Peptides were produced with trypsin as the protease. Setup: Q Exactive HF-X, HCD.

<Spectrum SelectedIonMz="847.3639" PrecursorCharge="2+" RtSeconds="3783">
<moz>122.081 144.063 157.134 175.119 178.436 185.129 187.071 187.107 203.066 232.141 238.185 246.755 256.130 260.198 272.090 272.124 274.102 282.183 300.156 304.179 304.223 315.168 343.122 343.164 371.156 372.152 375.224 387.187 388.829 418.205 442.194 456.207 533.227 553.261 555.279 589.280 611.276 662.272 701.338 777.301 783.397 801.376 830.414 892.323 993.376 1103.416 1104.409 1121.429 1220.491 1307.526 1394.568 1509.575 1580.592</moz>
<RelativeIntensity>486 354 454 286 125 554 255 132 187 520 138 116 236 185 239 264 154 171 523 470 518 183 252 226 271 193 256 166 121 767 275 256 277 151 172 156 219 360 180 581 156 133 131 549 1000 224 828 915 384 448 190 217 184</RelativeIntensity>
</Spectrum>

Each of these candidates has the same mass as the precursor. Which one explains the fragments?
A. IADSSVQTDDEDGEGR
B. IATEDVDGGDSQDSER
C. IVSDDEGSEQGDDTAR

Answer: A
Per candidate, the matched b and y ions number 17 for A, 4 for B and 1 for C.

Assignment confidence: 99%
Annotation:
y9+: 993.376
y10+: 1121.429
y10-NH3+: 1104.409
y4+: 418.205
y7+: 777.301
b2+: 185.129
y8+: 892.323
b3+: 300.156
y2+: 232.141
a2+: 157.134
y12+: 1307.526
y11+: 1220.491
y6+: 662.272
y1+: 175.119
y5+: 533.227
b5-H2O+: 456.207
AD internal: 187.071
y10-H2O+: 1103.416
y14+: 1509.575
y13+: 1394.568
DS internal: 203.066
SVQ internal: 315.168
b7+: 701.338
b6-H2O+: 555.279
b4+: 387.187
ADS internal: 274.102
SV internal: 187.107